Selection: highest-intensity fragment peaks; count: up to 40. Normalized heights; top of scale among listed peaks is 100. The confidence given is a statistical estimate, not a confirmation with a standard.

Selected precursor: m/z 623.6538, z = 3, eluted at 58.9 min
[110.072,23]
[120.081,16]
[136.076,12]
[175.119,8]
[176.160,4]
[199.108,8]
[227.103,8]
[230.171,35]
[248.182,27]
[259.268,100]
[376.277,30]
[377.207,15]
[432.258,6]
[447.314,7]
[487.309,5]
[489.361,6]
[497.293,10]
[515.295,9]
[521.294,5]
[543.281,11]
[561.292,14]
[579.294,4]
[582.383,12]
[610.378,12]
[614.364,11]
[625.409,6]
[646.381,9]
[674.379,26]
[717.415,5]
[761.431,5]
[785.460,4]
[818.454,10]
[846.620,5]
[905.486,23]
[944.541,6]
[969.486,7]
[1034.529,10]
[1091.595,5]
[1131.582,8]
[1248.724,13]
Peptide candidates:
1. (tmt)-M(ox)PSLPESGFVM(ox)SGIR (99%)
Mods: a TMT 6/10/11-plex tag on the N-terminus, oxidation on M1 and oxidation on M11
Mass error: +1.1 ppm
Matched intensity: 46%
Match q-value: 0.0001
Species: Bacillus subtilis
Residues whose order the peaks leave open: P2-S3, P5-E6, S7-V10, S12-I14
Annotation:
* 120.081 = Imm-F
* 175.119 = y(1)+
* 230.171 = cleaved tag
* 377.207 = b(1)+
* 432.258 = y(4)+
* 497.293 = b(3)-CH4SO+
* 515.295 = y(5)-CH4SO+
* 543.281 = b(3)-H2O+
* 561.292 = b(3)+
* 579.294 = y(5)+
* 610.378 = b(4)-CH4SO+
* 614.364 = y(6)-CH4SO+
* 646.381 = a(4)+
* 674.379 = b(4)+
* 761.431 = y(7)-CH4SO+
* 818.454 = y(8)-CH4SO+
* 905.486 = y(9)-CH4SO+
* 969.486 = y(9)+
* 1034.529 = y(10)-CH4SO+
* 1131.582 = y(11)-CH4SO+

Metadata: The sample under study is from Bacillus subtilis PY79. The digest was prepared with trypsin. Mass spectrometer used: Orbitrap Fusion.